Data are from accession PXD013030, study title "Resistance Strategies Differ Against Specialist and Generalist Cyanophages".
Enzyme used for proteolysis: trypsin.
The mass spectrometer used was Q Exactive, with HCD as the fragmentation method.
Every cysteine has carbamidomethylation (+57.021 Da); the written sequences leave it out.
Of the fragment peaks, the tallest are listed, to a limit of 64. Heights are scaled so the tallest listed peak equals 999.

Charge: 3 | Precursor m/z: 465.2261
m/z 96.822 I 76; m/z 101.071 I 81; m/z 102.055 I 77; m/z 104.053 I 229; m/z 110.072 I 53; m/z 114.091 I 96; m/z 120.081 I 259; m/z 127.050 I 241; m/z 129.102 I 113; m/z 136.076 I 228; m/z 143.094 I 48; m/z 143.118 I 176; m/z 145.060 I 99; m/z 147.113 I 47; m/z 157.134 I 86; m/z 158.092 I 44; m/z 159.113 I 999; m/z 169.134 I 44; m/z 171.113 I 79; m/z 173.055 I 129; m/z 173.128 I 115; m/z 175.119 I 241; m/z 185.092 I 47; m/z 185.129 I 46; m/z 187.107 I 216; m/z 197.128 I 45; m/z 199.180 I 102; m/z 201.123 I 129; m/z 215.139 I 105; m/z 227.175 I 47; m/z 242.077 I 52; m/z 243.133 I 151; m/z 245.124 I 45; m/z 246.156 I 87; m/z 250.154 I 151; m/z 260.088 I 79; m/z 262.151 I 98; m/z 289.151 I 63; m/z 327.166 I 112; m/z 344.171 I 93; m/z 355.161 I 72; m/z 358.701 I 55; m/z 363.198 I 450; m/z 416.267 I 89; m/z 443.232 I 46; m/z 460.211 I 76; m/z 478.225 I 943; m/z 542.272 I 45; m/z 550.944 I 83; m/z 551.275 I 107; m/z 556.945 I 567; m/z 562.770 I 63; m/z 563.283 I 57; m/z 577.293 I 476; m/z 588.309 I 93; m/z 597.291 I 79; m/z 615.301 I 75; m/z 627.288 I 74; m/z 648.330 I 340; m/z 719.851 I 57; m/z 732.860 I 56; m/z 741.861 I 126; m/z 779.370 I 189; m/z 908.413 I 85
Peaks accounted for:
m/z 175.12: y1 +R
m/z 262.15: y2 +S
m/z 363.20: y3 +T
m/z 478.23: y4 +D
m/z 577.29: y5 +V
m/z 289.15: y5²⁺
m/z 648.33: y6 +A
m/z 779.37: y7 +M
m/z 908.41: y8 +E
m/z 173.06: b2 +GD
m/z 260.09: b3 +S
m/z 615.30: b6 +LLE
m/z 158.09: y1-NH3
m/z 245.12: y2-NH3
m/z 460.21: y4-H2O
m/z 242.08: b3-H2O
m/z 355.16: b4-H2O
m/z 597.29: b6-H2O
m/z 145.06: a2
m/z 143.12: int. AV-CO
m/z 171.11: int. AV
m/z 173.13: int. SL-CO
m/z 199.18: int. LL-CO
m/z 201.12: int. SL
m/z 215.14: int. LE-CO
m/z 227.18: int. LL
m/z 243.13: int. LE
m/z 102.06: immonium E
m/z 104.05: immonium M
Sequence: GDSLLEMAVDTSR - confident
Formula: C56H96N16O23S
Theoretical neutral mass: 1392.6555 Da
Matched intensity: 51%
Backbone bonds with an ion: 10 of 12
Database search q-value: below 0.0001
Order not shown by the fragments: G1-D2